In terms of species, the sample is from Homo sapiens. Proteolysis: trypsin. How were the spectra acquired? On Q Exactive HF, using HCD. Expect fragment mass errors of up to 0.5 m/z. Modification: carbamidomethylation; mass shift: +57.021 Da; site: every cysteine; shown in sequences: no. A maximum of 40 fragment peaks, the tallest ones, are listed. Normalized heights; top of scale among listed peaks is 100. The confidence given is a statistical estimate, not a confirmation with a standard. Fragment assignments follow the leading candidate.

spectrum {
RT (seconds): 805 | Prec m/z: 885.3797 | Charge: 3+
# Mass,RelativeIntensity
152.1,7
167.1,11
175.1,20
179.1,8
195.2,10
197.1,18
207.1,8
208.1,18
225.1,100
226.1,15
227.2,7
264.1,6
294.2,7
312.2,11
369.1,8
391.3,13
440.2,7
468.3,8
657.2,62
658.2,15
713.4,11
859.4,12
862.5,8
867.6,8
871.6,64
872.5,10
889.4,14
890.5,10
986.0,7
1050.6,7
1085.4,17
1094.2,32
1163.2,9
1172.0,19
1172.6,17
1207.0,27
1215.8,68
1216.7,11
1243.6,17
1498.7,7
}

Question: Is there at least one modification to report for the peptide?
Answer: Modifications to report: none.

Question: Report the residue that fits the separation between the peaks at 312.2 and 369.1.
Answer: The difference is 56.9, which corresponds to glycine (G), residue mass 57.0.

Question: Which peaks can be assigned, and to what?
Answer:
- 175.1: y1
- 391.3: y3
- 657.2: y5
- 859.4: y7
- 1243.6: y11
- 1498.7: y14
- 871.6: y16^2
- 986.0: y18^2
- 1050.6: y19^2
- 1094.2: y20^2
- 1172.0: y22^2
- 1215.8: y23^2
- 225.1: b2
- 312.2: b3
- 369.1: b4
- 468.3: b5
- 862.5: y16-18^2
- 1163.2: y22-18^2
- 207.1: b2-18
- 208.1: b2-17
- 294.2: b3-18
- 889.4: b18-18^2
- 197.1: a2
- 440.2: a5
- 1085.4: y20-17^2 or y20-18^2
- 658.2: y5 iso1

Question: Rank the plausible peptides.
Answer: SHSGVSENDSRPASPSAESDHESER [0.99]

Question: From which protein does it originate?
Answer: RNA polymerase-associated protein CTR9 homolog (CTR9, Q6PD62), residues 1112 to 1136.